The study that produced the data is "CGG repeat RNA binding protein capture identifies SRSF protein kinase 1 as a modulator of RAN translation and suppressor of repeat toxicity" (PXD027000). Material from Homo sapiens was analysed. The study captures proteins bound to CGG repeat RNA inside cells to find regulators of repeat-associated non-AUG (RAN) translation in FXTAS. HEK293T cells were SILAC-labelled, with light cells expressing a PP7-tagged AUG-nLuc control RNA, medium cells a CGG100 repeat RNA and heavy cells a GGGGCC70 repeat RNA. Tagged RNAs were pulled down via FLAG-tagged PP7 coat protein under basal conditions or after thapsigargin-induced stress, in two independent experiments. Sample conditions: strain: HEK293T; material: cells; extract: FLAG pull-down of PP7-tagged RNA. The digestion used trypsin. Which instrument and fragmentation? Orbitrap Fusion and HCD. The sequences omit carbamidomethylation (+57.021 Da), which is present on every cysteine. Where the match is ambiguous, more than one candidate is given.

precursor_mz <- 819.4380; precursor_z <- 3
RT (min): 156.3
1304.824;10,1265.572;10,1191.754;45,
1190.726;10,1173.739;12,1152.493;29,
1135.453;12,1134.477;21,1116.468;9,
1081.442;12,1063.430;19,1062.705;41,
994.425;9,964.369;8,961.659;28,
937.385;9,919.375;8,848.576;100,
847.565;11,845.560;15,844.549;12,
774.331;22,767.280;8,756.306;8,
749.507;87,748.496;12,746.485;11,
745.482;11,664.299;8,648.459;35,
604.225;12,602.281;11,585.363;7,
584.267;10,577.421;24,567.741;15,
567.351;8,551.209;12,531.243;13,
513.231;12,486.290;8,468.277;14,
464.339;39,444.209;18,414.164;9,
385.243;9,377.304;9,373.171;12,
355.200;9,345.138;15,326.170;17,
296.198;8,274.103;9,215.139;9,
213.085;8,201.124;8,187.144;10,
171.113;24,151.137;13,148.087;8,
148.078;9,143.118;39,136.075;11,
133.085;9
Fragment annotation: y1+ = 151.137, y3+ = 377.304, y4+ = 464.339, y5+ = 577.421, y6+ = 648.459, y7+ = 749.507, y8+ = 848.576, y9+ = 961.659, y10+ = 1062.705, y11+ = 1191.754, y12+ = 1304.824, b2+ = 171.113, b4+ = 373.171, b5+ = 444.209, b6+ = 531.243, b7+ = 602.281, b9+ = 774.331, b10+ = 937.385, b11+ = 994.425, b12+ = 1081.442, b13+ = 1152.493, b14+ = 1265.572, y11-H2O+ = 1173.739, b6-H2O+ = 513.231, b7-H2O+ = 584.267, b9-H2O+ = 756.306, b10-H2O+ = 919.375, b12-H2O+ = 1063.430, b13-H2O+ = 1134.477, a2+ = 143.118, internal TL-CO = 187.144, internal VT = 201.124, internal TL = 215.139, internal SDA = 274.103, internal DASA = 345.138, internal LVTA = 385.243, Imm-Y = 136.075
Ranking:
- AVSDASAGDYGSAIETLVTAISLIK[Label:2H(4)], very high
Elemental formula: C107H174[2H]4N26O39
Calculated monoisotopic mass: 2455.2996 Da
Error: -3.0 ppm
Cleavages seen: 20 of 24
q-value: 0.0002
Order not shown by the fragments: A1-V2, S3-D4, G8-D9